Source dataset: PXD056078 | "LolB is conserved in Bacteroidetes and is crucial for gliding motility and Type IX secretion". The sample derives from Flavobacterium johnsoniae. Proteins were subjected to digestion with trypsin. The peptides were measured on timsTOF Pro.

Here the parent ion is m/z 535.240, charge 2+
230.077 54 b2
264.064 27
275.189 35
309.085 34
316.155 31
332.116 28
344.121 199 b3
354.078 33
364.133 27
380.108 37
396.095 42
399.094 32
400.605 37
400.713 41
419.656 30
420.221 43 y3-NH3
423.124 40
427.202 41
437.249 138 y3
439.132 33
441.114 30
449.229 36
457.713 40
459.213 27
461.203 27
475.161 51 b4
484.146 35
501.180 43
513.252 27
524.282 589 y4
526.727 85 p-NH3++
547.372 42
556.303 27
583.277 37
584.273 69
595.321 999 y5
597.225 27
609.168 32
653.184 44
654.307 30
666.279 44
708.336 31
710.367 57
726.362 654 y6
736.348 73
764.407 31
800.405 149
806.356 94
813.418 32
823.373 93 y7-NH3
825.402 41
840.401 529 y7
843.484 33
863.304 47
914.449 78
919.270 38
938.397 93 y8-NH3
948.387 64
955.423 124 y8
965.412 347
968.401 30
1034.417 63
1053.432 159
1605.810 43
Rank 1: NDNMASYVR, probability 99%
Modifications: none
Molecular formula: C43H68N14O16S
Calculated monoisotopic mass: 1068.4658 Da
Intensity explained: 59%
Bonds covered: 6 of 8
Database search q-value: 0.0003
Source protein: Outer membrane receptor proteins, mostly Fe transport (SAMN05444388_101690, A0A1M5H4G5)
Location: 640-648
Protein's organism: Flavobacterium johnsoniae
Neutral mass: 1068.465 Da
Specificity: one end was not made by the enzyme
Order taken from the database: Y7-R9